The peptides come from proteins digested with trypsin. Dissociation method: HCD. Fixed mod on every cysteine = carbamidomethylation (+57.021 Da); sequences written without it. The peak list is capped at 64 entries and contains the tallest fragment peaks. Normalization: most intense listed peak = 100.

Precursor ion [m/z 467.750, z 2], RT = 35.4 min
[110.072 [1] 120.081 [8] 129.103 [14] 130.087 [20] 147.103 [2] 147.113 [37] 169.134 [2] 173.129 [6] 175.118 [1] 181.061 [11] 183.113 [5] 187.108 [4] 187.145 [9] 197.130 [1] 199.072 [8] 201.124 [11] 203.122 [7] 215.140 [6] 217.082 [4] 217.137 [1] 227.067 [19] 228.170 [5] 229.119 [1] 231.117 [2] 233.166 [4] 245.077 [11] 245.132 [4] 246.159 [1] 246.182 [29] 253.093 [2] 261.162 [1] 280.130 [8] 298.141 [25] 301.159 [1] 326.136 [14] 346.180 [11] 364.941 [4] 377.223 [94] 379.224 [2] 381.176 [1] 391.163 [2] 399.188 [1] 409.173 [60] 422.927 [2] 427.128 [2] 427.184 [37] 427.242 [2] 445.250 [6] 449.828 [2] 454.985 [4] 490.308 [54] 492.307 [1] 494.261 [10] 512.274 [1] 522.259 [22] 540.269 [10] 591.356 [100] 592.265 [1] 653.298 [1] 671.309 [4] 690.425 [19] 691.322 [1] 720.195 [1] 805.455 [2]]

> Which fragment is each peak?
y1 +K 147.113 | y2 +V 246.182 | y3 +M 377.223 | y4 +I 490.308 | y5 +T 591.356 | y6 +V 690.425 | y7 +N(deam) 805.455 | b2 +EN(deam) 245.077 | y1-H2O 129.103 | y1-NH3 130.087 | y2-H2O 228.170 | b2-H2O 227.067 | b3-H2O 326.136 | b4-H2O 427.184 | b5-H2O 540.269 | b6-H2O 671.309 | a2 217.082 | internal VT-CO 173.129 | internal VT-H2O 183.113 | internal TI-CO 187.145 | internal TI-H2O 197.130 | internal VT 201.124 | internal MV-CO 203.122 | internal TI 215.140 | internal IM-CO 217.137 | internal MV 231.117 | internal IM 245.132 | internal TIM 346.180 | internal VTIM 445.250

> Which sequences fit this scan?
* EN(deam)VTIMVK 99%

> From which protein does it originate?
T-lymphocyte surface antigen Ly-9 (LY9, Q9HBG7), residues 94 to 101.

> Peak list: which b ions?
b2.